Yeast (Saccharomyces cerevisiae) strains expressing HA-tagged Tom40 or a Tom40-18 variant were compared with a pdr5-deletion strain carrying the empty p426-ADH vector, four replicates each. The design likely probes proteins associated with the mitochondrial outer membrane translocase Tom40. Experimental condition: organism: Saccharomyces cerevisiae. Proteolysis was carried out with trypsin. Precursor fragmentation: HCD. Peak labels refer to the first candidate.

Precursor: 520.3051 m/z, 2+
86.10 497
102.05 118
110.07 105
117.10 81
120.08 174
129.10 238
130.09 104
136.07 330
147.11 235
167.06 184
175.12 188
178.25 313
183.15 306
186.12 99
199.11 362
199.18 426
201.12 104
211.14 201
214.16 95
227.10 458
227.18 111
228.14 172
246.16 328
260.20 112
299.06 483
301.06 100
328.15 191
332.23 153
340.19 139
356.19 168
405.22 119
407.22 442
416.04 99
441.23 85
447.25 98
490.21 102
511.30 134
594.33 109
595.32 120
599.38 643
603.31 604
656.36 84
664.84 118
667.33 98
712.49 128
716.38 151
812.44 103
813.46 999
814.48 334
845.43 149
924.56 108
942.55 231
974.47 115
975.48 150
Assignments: 147.11 is y1; 260.20 is y2; 599.38 is y5; 942.55 is y8; 227.10 is b2; 328.15 is b3; 441.23 is b4; 667.33 is b6; 129.10 is y1-18; 130.09 is y1-17; 199.11 is a2; 511.30 is precursor-18^2; 340.19 is internal-IPE; 86.10 is imm(L/I); 102.05 is imm(E)
Top hit: PETIPEILK - secure, 99%
Modifications: none; Monoisotopic mass: 1038.5961 Da; Precursor error: -0.4 ppm; Cleavages seen: 7 of 8; Cleavage: one end was not made by the enzyme; Order not fixed by the main ion series: P5-E6